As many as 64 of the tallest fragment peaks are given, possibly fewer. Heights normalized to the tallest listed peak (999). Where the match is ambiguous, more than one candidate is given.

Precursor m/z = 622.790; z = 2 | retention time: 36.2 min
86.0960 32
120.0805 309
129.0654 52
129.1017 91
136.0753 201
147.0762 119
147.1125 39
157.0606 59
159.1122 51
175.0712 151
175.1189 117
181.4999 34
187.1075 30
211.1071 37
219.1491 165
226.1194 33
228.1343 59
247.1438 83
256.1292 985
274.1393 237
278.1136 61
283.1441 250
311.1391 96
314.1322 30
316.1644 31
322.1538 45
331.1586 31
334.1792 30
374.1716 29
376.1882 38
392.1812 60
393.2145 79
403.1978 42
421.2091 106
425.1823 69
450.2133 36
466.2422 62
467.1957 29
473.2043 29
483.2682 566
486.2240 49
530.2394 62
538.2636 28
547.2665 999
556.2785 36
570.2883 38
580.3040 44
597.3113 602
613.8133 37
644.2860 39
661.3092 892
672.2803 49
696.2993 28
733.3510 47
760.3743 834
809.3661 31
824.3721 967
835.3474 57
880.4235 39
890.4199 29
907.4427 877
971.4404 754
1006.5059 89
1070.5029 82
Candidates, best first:
- SSVFYNPQM(+15.99)R | secure, 99%
Modifications: oxidation on M9 | Intensity explained: 90% | Bonds covered: 8 of 9 | Protein match: Smr domain-containing protein (KIW84_042400, A0A9D4XCB9) | Location: 113-122 | Organism: Pisum sativum | Measured neutral mass: 1243.565 Da
Peak labels: y1 = 175.1189 | y2 = 322.1538 | y3 = 450.2133 | y4 = 547.2665 | y5 = 661.3092 | y5^2 = 331.1586 | y6 = 824.3721 | y7 = 971.4404 | y7^2 = 486.2240 | y8 = 1070.5029 | b2 = 175.0712 | b3 = 274.1393 | b4 = 421.2091 | y4-64 = 483.2682 | y4-17 = 530.2394 | y5-64 = 597.3113 | y5-17 = 644.2860 | y6-64 = 760.3743 | y7-64 = 907.4427 | y8-64 = 1006.5059 | b2-18 = 157.0606 | b3-18 = 256.1292 | b4-18 = 403.1978 | a2 = 147.0762 | a4 = 393.2145 | internal SV-28 = 159.1122 | internal SV = 187.1075 | internal VF-28 = 219.1491 | internal PQ = 226.1194 | internal VF = 247.1438 | internal YN = 278.1136 | internal FY-28 = 283.1441 | internal FY = 311.1391 | internal FYN = 425.1823 | Imm-F = 120.0805 | Imm-Y = 136.0753

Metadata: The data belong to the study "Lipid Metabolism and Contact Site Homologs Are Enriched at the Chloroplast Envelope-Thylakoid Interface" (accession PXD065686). Sample origin: Lathyrus oleraceus. Sample details: material: chloroplast membrane fraction; extract: sucrose gradient membrane fraction, in-gel tryptic digest. Proteolytic enzyme: trypsin. MS instrument: Orbitrap Eclipse.